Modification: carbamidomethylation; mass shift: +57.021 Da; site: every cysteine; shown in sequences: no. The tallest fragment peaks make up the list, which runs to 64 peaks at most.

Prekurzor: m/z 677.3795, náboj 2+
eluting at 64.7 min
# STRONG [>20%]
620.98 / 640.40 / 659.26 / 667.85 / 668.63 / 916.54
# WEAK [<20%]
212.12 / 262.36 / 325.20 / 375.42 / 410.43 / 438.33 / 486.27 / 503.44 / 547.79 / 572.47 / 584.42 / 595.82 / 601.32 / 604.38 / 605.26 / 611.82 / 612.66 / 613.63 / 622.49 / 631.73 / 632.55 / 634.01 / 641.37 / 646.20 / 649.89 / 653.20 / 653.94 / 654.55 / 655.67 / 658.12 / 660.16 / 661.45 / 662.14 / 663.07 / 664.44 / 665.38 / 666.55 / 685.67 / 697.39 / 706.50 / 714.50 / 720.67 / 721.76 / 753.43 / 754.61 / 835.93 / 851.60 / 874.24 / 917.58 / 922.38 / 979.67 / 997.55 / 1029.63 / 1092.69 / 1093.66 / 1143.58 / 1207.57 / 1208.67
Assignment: IPNIYLHQIDK [very strong]
Mods: none
Elemental formula: C63H100N16O17
Monoisotopic mass: 1352.7452 Da
Bonds covered: 10 of 10
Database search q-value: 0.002
Protein: ER-retained PMA1-suppressing protein 1 (EPS1, P40557)
Neutral mass: 1352.744 Da
Identified fragments: 620.98 = y10^2; 916.54 = y7; 668.63 = p-H2O^2; 640.40 = y5; 604.38 = b10^2; 572.47 = y9^2; 1143.58 = y9; 1029.63 = y8; 753.43 = y6; 1207.57 = b10; 1092.69 = b9; 325.20 = b3; 917.58 = y7 M+1; 979.67 = b8; 714.50 = b6; 601.32 = b5; 851.60 = b7; 641.37 = y5 M+1; 584.42 = b5-NH3; 438.33 = b4; 503.44 = y4; 1208.67 = b10 M+1; 486.27 = y4-NH3; 697.39 = b6-NH3; 754.61 = y6 M+1; 1093.66 = b9 M+1

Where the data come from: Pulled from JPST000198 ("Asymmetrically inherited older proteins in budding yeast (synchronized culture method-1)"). Species: Saccharomyces cerevisiae. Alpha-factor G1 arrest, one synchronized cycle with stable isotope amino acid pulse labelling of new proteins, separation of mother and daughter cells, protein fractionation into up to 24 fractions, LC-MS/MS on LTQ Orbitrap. Sample conditions: material: mother cells; treatment: alpha-factor synchronization; time: one cell cycle after G1 release; fraction: fraction 16. Proteins were proteolysed with trypsin. The data come from LTQ Orbitrap. The fragment scans are low resolution (about ±0.5 m/z).